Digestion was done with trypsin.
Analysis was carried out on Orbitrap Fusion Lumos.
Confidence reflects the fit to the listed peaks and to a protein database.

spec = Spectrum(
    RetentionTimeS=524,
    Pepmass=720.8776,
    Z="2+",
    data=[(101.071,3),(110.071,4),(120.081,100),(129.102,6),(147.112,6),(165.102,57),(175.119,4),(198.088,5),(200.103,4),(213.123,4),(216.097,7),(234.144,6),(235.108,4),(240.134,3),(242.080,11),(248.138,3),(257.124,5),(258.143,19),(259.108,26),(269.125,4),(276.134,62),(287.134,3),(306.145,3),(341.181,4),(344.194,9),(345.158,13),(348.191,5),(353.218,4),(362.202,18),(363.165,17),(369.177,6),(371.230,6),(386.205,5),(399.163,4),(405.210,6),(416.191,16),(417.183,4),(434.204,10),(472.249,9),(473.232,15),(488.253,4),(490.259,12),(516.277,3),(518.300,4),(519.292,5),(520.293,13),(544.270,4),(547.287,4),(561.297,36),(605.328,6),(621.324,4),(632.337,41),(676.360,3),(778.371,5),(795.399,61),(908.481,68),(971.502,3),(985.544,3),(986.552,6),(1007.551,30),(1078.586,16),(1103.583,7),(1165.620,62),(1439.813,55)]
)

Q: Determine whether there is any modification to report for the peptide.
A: No.

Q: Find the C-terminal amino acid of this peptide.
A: Lysine, symbol K.

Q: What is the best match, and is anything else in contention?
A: FQSAVLYAAQQSK 0.99

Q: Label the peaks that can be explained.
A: 147.112: y1 | 234.144: y2 | 362.202: y3 | 490.259: y4 | 561.297: y5 | 632.337: y6 | 795.399: y7 | 908.481: y8 | 1007.551: y9 | 1078.586: y10 | 1165.620: y11 | 276.134: b2 | 363.165: b3 | 434.204: b4 | 129.102: y1-H2O | 344.194: y3-H2O | 472.249: y4-H2O | 473.232: y4-NH3 | 544.270: y5-NH3 | 778.371: y7-NH3 | 259.108: b2-NH3 | 345.158: b3-H2O | 416.191: b4-H2O | 248.138: a2 | 198.088: internal QS-H2O | 200.103: internal AQ | 216.097: internal QS | 235.108: internal YA | 240.134: internal SAV-H2O | 257.124: internal QQ | 258.143: internal SAV | 269.125: internal QSA-H2O | 287.134: internal QSA | 306.145: internal YAA | 348.191: internal LYA | 371.230: internal SAVL | 386.205: internal QSAV | 101.071: imm(Q) | 120.081: imm(F)

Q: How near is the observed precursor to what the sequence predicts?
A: Theoretical m/z 720.8777; mass error -0.2 ppm.

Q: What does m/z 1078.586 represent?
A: The ion observed at m/z 1078.586 is y10. It represents the last 10 residues (AVLYAAQQSK), charge 1+.

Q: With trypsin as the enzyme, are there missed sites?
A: Zero missed sites.